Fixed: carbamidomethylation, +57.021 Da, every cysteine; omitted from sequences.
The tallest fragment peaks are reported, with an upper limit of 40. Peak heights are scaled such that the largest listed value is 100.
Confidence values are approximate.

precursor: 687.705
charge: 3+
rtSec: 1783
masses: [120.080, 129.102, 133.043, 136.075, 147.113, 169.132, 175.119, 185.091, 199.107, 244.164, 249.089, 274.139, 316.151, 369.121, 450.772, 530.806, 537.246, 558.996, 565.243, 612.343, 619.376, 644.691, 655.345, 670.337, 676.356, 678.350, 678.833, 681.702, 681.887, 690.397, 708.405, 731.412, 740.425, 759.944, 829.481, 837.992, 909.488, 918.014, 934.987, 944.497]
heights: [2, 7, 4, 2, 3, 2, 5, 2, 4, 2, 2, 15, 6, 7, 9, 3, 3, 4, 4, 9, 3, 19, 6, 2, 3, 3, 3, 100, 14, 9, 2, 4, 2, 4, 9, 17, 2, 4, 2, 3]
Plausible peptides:
* EPCPVVPPREASIRNLAR (90%)
Chemical formula: C88H149N29O26S
Intensity explained: 74%
Bonds covered: 6 of 17
Order not shown by the fragments: P4-V6, P7-E10, A11-A17
Assignments: precursor-H2O³⁺ 681.702, y(17)³⁺ 644.691, y(15)²⁺ 837.992, y(12)-NH3²⁺ 681.887, y(8)²⁺ 450.772, y(16)³⁺ 612.343, y(15)-NH3²⁺ 829.481, y(12)²⁺ 690.397, b(3)-H2O 369.121, y(1) 175.119, a(2) 199.107, y(15)³⁺ 558.996, y(13)-NH3²⁺ 731.412, y(16)²⁺ 918.014, Imm-C(cam) 133.043, b(5)-H2O 565.243, b(17)-H2O²⁺ 934.987, y(16)-NH3²⁺ 909.488

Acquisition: The sample: run type: standard. Acquired with HCD fragmentation. The peptides are synthetic standards.